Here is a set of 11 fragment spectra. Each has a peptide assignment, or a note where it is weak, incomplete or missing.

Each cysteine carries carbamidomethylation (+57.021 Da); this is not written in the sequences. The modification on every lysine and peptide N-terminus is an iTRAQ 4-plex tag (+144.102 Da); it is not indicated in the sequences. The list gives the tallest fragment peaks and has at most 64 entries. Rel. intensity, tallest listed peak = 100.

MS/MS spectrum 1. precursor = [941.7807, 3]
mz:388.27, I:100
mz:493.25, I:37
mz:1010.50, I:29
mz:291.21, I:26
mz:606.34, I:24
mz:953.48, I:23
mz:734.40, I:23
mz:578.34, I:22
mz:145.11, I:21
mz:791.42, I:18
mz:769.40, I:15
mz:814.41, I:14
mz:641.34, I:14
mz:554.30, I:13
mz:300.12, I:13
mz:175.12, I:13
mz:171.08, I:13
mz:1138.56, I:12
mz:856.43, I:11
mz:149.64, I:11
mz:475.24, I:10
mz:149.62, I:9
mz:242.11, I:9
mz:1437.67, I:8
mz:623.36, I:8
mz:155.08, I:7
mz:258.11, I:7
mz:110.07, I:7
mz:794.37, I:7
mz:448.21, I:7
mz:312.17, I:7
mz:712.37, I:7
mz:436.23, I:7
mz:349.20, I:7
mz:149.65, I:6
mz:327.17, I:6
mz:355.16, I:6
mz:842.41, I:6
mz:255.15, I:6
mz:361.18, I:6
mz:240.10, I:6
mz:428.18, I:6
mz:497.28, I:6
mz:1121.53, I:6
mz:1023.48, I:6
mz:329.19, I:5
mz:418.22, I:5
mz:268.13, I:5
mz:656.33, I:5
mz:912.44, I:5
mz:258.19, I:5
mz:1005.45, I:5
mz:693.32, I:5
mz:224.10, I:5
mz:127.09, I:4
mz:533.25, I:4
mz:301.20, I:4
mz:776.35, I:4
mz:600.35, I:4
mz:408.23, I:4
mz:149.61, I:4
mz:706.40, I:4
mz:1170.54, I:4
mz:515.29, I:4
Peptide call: GFSGLQGPP[+15.9949]GSPGSP[+15.9949]GEQGPSGASGPAGPR, probability 0.35; else GFSGLQGPPGSP[+15.9949]GSP[+15.9949]GEQGPSGASGPAGPR, probability 0.30; else GFSGLQGPP[+15.9949]GSP[+15.9949]GSPGEQGPSGASGPAGPR, probability 0.05; else none of these, probability 0.30
Ions assigned under the best match:
* 127.09 = int(GP-CO)
* 145.11 = cleaved tag
* 155.08 = int(GP)
* 171.08 = int(P[+15.9949]G)
* 175.12 = y1
* 224.10 = int(GSP-H2O)
* 240.10 = int(EQ-H2O)
* 242.11 = int(GSP)
* 255.15 = y2-NH3
* 258.11 = int(EQ)
* 268.13 = int(GPP[+15.9949])
* 300.12 = int(P[+15.9949]GE)
* 312.17 = y3-NH3
* 329.19 = y3
* 349.20 = b2
* 355.16 = int(PP[+15.9949]GS)
* 408.23 = a3
* 418.22 = b3-H2O
* 428.18 = int(P[+15.9949]GEQ)
* 436.23 = b3
* 475.24 = b4-H2O
* 493.25 = b4
* 497.28 = y5
* 554.30 = y6
* 578.34 = a5
* 606.34 = b5
* 641.34 = y7
* 706.40 = a6
* 712.37 = y8
* 734.40 = b6
* 769.40 = y9
* 791.42 = b7
* 856.43 = y10
* 953.48 = y11
* 1010.50 = y12
* 1121.53 = y13-NH3
* 1138.56 = y13
* 1437.67 = y16

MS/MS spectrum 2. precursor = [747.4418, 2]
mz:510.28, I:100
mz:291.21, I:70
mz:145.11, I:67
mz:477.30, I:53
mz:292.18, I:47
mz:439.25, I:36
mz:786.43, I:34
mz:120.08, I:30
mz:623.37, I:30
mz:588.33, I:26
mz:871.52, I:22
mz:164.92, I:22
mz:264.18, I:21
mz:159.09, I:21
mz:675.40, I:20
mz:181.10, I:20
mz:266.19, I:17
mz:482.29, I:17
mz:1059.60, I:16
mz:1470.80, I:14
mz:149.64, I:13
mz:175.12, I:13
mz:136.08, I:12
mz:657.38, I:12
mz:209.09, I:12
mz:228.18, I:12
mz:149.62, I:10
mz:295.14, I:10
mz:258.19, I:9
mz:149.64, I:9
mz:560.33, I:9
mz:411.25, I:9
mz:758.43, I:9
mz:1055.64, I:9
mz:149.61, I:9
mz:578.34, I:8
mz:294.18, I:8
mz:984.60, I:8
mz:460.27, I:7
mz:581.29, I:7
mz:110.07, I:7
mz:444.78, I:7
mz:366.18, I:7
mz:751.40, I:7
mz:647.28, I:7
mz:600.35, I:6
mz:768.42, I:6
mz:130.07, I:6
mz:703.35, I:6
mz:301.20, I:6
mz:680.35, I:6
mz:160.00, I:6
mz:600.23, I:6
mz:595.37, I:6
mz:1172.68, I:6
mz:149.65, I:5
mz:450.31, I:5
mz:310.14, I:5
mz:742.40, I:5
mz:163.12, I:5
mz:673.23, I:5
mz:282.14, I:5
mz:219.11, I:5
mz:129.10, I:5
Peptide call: FFALLT[-18.0106]PTWK, probability 0.80; else FFALLTPT[-18.0106]WK, probability 0.05
Ions assigned under the best match:
* 120.08 = imm(F)
* 145.11 = cleaved tag
* 159.09 = imm(W)
* 181.10 = int(T[-18.0106]P)
* 219.11 = int(FA)
* 264.18 = a1
* 282.14 = int(T[-18.0106]PT)
* 291.21 = y1
* 292.18 = b1
* 294.18 = int(LT[-18.0106]P)
* 411.25 = a2
* 439.25 = b2
* 460.27 = y2-NH3
* 477.30 = y2
* 482.29 = a3
* 510.28 = b3
* 560.33 = y3-H2O
* 578.34 = y3
* 595.37 = a4
* 623.37 = b4
* 657.38 = y4-H2O
* 675.40 = y4
* 758.43 = y5
* 871.52 = y6
* 984.60 = y7
* 1055.64 = y8

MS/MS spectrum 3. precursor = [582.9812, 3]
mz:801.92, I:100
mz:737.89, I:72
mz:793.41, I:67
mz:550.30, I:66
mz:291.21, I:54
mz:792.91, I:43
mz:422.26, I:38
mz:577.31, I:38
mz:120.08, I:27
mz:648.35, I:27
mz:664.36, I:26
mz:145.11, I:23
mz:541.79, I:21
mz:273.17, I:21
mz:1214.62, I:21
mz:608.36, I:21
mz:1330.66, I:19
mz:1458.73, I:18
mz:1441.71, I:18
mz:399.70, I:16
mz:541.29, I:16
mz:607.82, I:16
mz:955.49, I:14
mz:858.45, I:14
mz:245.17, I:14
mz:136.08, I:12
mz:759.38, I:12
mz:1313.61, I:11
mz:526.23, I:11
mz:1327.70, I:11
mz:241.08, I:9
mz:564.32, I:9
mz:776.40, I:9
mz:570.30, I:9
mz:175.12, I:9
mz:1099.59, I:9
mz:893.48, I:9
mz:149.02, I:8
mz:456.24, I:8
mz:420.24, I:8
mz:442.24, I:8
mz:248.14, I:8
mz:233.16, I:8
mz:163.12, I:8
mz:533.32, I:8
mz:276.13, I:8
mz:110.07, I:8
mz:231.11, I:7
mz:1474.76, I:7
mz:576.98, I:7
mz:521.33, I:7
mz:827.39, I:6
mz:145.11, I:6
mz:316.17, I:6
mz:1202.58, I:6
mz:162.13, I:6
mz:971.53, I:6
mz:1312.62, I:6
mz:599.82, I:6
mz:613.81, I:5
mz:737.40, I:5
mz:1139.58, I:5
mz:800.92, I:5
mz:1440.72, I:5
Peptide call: no confident match

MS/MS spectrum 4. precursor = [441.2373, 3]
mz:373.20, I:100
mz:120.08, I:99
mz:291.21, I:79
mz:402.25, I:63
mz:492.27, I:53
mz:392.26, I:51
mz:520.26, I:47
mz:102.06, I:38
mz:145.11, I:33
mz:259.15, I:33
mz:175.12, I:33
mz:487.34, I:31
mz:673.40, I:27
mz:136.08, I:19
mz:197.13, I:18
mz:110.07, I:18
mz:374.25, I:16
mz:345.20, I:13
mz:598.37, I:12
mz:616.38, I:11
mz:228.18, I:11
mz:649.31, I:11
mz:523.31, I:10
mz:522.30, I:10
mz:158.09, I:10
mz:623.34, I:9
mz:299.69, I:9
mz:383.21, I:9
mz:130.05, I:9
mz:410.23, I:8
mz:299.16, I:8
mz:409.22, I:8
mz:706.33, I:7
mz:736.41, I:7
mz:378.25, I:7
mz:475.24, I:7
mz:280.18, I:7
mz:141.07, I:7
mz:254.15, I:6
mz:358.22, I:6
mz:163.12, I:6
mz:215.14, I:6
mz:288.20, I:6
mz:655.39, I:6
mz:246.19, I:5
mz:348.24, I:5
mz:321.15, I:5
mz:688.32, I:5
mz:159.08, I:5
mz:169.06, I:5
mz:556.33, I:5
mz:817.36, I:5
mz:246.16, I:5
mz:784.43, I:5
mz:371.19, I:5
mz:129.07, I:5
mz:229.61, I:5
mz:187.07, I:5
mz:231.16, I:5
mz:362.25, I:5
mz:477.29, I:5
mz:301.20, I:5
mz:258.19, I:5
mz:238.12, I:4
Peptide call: NNFEGE[-18.0106]ITK, probability 0.55; else NNFEGEIT[-18.0106]K, probability 0.25; else none of these, probability 0.20
Ions assigned under the best match:
* 102.06 = imm(E)
* 120.08 = imm(F)
* 141.07 = int(GE[-18.0106]-CO)
* 145.11 = cleaved tag
* 159.08 = int(EG-CO)
* 169.06 = int(GE[-18.0106])
* 187.07 = int(EG)
* 197.13 = int(IT-H2O)
* 215.14 = int(IT)
* 231.16 = a1
* 259.15 = b1
* 291.21 = y1
* 299.69 = y4-H2O²⁺
* 345.20 = a2
* 373.20 = b2
* 374.25 = y2-H2O
* 392.26 = y2
* 487.34 = y3-H2O
* 492.27 = a3
* 520.26 = b3
* 598.37 = y4-H2O
* 616.38 = y4
* 649.31 = b4
* 655.39 = y5-H2O
* 673.40 = y5
* 688.32 = b5-H2O
* 706.33 = b5
* 784.43 = y6-H2O
* 817.36 = b6

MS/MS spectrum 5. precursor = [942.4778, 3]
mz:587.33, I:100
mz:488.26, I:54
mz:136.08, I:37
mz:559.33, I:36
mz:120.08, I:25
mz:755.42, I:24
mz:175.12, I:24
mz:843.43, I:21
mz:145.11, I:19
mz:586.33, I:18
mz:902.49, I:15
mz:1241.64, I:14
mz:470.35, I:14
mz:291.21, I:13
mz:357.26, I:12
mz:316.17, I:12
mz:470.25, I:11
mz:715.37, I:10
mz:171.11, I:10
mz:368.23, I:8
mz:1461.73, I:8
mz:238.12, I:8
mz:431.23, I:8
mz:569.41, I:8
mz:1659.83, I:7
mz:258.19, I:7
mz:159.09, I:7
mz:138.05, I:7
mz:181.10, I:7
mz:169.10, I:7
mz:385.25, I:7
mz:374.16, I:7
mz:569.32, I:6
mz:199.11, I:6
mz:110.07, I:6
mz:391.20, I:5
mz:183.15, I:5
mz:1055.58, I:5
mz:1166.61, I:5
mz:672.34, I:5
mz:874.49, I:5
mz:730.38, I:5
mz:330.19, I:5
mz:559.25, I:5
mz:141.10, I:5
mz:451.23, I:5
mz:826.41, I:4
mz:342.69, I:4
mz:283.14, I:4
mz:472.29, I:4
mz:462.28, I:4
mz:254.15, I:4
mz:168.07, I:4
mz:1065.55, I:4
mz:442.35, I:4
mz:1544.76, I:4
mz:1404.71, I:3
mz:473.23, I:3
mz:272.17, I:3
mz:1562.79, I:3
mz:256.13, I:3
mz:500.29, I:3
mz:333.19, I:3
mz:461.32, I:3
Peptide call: AGGTGVPAFYTPTGYGT[+27.9949]LVQEGGSPIR, probability 0.85; else none of these, probability 0.15
Ions assigned:
* 120.08 = imm(F)
* 136.08 = imm(Y)
* 141.10 = int(PA-CO)
* 145.11 = cleaved tag
* 169.10 = int(PA)
* 171.11 = int(TP-CO)
* 175.12 = y1
* 181.10 = int(TP-H2O)
* 199.11 = int(TP)
* 238.12 = int(PTG-H2O)
* 254.15 = int(GVP)
* 256.13 = int(PTG)
* 316.17 = int(PAF)
* 330.19 = b3
* 368.23 = y3-NH3
* 385.25 = y3
* 431.23 = b4
* 470.25 = b5-H2O
* 472.29 = y4
* 488.26 = b5
* 559.33 = a6
* 569.32 = b6-H2O
* 586.33 = y6
* 587.33 = b6
* 715.37 = y7
* 755.42 = b8
* 826.41 = y8-NH3
* 843.43 = y8
* 874.49 = a9
* 902.49 = b9
* 1055.58 = y10
* 1065.55 = b10
* 1241.64 = y12
* 1404.71 = y13
* 1461.73 = y14
* 1544.76 = y15-H2O
* 1562.79 = y15
* 1659.83 = y16

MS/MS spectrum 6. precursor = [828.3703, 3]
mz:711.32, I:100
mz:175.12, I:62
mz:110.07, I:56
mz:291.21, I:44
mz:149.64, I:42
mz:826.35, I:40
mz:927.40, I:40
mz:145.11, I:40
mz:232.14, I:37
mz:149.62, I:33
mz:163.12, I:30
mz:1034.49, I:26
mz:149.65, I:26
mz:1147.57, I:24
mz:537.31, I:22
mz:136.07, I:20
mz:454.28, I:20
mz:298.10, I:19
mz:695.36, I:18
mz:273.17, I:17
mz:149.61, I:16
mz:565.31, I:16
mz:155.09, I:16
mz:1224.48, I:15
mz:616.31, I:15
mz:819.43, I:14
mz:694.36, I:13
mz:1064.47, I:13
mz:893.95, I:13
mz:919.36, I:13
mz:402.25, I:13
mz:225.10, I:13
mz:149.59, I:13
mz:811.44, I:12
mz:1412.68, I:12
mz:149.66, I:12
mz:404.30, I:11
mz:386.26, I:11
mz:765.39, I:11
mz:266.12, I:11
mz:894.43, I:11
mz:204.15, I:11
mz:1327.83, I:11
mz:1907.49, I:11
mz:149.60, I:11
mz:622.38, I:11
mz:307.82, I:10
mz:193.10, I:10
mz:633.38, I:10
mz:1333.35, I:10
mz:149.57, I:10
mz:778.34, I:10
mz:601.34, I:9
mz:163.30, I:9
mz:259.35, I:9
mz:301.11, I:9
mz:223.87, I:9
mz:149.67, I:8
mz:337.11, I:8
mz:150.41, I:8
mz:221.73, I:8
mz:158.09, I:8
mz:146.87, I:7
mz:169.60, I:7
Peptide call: SIGYEAELDHCHTN[+0.9840]GGYCVR, probability 0.99
Ions assigned:
* 110.07 = imm(H)
* 136.07 = imm(Y)
* 145.11 = cleaved tag
* 158.09 = y1-NH3
* 175.12 = y1
* 204.15 = a1
* 232.14 = b1
* 402.25 = b3
* 537.31 = a4
* 565.31 = b4
* 694.36 = b5
* 711.32 = y6
* 765.39 = b6
* 826.35 = y7
* 894.43 = b7
* 927.40 = y8
* 1064.47 = y9
* 1224.48 = y10

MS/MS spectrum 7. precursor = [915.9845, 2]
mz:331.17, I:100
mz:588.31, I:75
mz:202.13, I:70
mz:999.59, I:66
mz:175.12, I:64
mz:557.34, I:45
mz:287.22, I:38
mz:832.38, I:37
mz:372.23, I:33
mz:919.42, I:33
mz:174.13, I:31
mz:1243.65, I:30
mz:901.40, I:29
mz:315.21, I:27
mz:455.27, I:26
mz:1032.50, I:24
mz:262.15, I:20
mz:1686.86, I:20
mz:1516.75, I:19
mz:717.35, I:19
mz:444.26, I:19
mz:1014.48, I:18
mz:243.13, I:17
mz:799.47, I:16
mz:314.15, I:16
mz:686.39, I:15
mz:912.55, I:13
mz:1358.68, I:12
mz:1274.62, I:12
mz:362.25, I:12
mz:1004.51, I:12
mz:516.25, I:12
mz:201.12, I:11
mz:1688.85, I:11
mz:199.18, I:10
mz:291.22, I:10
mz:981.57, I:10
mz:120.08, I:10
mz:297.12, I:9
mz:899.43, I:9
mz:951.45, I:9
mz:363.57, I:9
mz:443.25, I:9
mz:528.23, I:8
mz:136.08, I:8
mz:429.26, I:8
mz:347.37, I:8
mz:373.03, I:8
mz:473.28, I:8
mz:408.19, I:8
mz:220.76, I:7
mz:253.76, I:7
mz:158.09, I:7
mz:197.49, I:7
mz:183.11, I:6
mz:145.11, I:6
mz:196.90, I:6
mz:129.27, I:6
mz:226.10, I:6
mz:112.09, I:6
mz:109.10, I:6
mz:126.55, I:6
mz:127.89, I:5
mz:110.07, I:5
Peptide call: GLGTDEDSILN[-17.0265]LLTSR, probability 0.70; else none of these, probability 0.30
Ions assigned:
* 112.09 = imm(R-NH3)
* 145.11 = cleaved tag
* 158.09 = y1-NH3
* 174.13 = a1
* 175.12 = y1
* 183.11 = int(SI-H2O)
* 201.12 = int(SI)
* 202.13 = b1
* 262.15 = y2
* 287.22 = a2
* 315.21 = b2
* 372.23 = b3
* 455.27 = b4-H2O
* 473.28 = b4
* 588.31 = b5
* 686.39 = y6
* 717.35 = b6
* 799.47 = y7
* 832.38 = b7
* 901.40 = b8-H2O
* 912.55 = y8
* 919.42 = b8
* 981.57 = y9-H2O
* 999.59 = y9
* 1014.48 = b9-H2O
* 1032.50 = b9
* 1243.65 = y11
* 1358.68 = y12
* 1516.75 = y14

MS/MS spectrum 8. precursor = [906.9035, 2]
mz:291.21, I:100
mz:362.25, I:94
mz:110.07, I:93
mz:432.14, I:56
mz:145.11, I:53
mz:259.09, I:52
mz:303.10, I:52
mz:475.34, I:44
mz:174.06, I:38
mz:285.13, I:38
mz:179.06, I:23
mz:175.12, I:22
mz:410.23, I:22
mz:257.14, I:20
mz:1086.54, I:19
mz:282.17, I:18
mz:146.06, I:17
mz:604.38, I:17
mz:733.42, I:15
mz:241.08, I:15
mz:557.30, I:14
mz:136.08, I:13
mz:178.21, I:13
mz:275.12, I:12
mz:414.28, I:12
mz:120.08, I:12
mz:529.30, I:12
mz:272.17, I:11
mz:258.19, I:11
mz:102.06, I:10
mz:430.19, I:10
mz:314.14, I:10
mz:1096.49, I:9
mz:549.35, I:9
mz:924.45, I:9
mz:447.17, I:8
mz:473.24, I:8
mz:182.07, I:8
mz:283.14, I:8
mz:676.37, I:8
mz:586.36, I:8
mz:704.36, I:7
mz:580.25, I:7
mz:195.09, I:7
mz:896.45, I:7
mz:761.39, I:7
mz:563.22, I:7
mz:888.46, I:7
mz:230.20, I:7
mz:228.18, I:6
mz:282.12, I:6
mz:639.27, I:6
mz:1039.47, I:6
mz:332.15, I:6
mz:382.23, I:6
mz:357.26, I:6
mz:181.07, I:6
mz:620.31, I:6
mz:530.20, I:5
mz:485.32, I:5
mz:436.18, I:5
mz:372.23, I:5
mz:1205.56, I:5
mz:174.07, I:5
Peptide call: HQFFGYN[+0.9840]GHHFYN, probability 0.80; else none of these, probability 0.20
Ions assigned:
* 110.07 = imm(H)
* 120.08 = imm(F)
* 136.08 = imm(Y)
* 145.11 = cleaved tag
* 282.17 = b1
* 332.15 = int(GHH)
* 382.23 = a2
* 410.23 = b2
* 447.17 = int(N[+0.9840]GHH)
* 529.30 = a3
* 557.30 = b3
* 563.22 = y4-NH3
* 580.25 = y4
* 676.37 = a4
* 704.36 = b4
* 761.39 = b5
* 896.45 = a6
* 924.45 = b6
* 1039.47 = b7
* 1096.49 = b8

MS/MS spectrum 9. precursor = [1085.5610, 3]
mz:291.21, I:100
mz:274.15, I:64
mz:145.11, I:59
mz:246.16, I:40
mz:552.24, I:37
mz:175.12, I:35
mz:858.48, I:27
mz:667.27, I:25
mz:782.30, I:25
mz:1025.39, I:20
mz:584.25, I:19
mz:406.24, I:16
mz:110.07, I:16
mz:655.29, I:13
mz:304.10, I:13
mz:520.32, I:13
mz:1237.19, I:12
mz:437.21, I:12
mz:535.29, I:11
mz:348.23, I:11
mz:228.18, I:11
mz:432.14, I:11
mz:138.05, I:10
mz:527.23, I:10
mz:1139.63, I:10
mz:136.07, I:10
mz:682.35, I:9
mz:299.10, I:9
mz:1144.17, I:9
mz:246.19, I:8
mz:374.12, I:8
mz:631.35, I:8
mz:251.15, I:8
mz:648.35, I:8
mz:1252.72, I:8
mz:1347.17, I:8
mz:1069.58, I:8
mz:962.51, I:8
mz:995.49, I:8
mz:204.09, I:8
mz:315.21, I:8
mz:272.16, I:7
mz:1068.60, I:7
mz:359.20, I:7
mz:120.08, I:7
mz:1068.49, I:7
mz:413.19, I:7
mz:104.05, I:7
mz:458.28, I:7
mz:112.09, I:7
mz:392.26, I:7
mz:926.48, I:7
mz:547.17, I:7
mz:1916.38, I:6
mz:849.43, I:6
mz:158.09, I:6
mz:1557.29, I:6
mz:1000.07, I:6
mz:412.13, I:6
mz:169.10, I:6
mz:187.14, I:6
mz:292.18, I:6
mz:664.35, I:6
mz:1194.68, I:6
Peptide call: EYDDN[+0.9840]GEGITIFRPLHLANKFEDK, probability 0.99
Ions assigned:
* 110.07 = imm(H)
* 112.09 = imm(R-NH3)
* 120.08 = imm(F)
* 136.07 = imm(Y)
* 145.11 = cleaved tag
* 246.16 = a1
* 251.15 = int(LH)
* 272.16 = int(GIT)
* 274.15 = b1
* 291.21 = y1
* 406.24 = y2
* 437.21 = b2
* 535.29 = y3
* 552.24 = b3
* 664.35 = y4-H2O
* 667.27 = b4
* 682.35 = y4
* 782.30 = b5
* 1000.07 = y14-NH3²⁺
* 1025.39 = b8
* 1068.60 = y6
* 1139.63 = y7
* 1144.17 = y17²⁺
* 1237.19 = y19²⁺
* 1252.72 = y8

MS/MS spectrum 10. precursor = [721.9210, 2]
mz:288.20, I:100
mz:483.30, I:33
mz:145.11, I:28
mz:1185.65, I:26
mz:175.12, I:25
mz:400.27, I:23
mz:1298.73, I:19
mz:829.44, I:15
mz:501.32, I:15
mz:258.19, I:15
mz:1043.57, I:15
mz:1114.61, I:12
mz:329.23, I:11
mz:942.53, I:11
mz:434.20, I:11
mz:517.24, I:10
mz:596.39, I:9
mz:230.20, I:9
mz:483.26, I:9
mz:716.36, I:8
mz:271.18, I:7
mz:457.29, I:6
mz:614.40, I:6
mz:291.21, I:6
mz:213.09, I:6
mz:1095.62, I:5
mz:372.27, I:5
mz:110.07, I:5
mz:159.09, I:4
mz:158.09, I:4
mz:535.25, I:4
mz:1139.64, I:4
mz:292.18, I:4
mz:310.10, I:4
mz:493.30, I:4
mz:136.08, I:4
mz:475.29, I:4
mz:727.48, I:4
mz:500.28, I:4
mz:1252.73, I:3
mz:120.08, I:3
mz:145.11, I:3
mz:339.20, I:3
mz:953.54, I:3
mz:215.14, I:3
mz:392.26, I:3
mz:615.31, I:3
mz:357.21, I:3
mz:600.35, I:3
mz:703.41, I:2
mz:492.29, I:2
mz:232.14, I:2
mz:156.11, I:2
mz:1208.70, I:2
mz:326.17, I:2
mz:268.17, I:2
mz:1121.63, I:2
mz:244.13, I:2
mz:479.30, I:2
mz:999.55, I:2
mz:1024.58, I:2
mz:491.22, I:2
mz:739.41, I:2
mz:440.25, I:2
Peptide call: IAATILTS[+27.9949]PDLR, probability 0.85; else none of these, probability 0.15
Ions assigned:
* 145.11 = cleaved tag
* 158.09 = y1-NH3
* 175.12 = y1
* 213.09 = int(S[+27.9949]P)
* 215.14 = int(TI)
* 230.20 = a1
* 244.13 = int(AAT)
* 258.19 = b1
* 271.18 = y2-NH3
* 288.20 = y2
* 326.17 = int(PDL)
* 329.23 = b2
* 357.21 = int(AATI)
* 372.27 = a3
* 400.27 = b3
* 483.26 = y4-NH3
* 483.30 = b4-H2O
* 500.28 = y4
* 501.32 = b4
* 596.39 = b5-H2O
* 614.40 = b5
* 615.31 = y5
* 716.36 = y6
* 727.48 = b6
* 829.44 = y7
* 942.53 = y8
* 1043.57 = y9
* 1114.61 = y10
* 1185.65 = y11

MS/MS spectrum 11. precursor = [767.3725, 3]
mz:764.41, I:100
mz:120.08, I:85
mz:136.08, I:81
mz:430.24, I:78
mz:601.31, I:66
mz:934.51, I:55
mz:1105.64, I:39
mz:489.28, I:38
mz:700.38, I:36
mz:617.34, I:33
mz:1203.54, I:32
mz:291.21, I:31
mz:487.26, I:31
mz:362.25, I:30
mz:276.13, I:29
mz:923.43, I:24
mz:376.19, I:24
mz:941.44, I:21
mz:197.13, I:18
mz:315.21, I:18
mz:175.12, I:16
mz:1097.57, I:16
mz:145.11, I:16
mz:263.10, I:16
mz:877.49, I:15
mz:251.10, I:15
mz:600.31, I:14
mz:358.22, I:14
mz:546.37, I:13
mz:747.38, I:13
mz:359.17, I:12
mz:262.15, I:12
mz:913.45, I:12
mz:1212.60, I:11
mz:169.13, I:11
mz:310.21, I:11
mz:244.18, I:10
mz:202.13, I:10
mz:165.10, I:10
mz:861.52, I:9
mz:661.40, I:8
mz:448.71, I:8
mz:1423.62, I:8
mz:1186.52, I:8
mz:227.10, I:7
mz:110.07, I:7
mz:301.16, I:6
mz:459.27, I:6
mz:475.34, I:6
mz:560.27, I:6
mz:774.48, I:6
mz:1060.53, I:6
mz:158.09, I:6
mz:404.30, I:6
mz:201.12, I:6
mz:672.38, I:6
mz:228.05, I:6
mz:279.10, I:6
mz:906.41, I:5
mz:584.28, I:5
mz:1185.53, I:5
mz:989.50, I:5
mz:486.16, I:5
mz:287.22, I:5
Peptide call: VNENVD[-18.0106]GSFDYGIFQINSR, probability 0.45; else VNENVDGS[-18.0106]FDYGIFQINSR, probability 0.40
Ions assigned under the best match:
* 120.08 = imm(F)
* 136.08 = imm(Y)
* 145.11 = cleaved tag
* 158.09 = y1-NH3
* 175.12 = y1
* 244.18 = b1
* 251.10 = int(DY-CO)
* 262.15 = y2
* 263.10 = int(FD)
* 276.13 = int(FQ)
* 279.10 = int(DY)
* 358.22 = b2
* 359.17 = y3-NH3
* 376.19 = y3
* 430.24 = y7-H2O²⁺
* 459.27 = a3
* 487.26 = b3
* 489.28 = y4
* 584.28 = b4-NH3
* 600.31 = y5-NH3
* 601.31 = b4
* 617.34 = y5
* 672.38 = a5
* 700.38 = b5
* 747.38 = y6-NH3
* 764.41 = y6
* 877.49 = y7
* 913.45 = a8
* 923.43 = b8-H2O
* 934.51 = y8
* 941.44 = b8
* 1097.57 = y9
* 1185.53 = b10-H2O
* 1186.52 = b10-NH3
* 1203.54 = b10
* 1212.60 = y10
* 1423.62 = b12

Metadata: The sample material stems from Mus musculus. Experimental condition: material: sperm; itraq mix: Cmtm4 knockout and wild type. The protein sample was treated with trypsin for digestion. The instrument in this experiment was Q Exactive.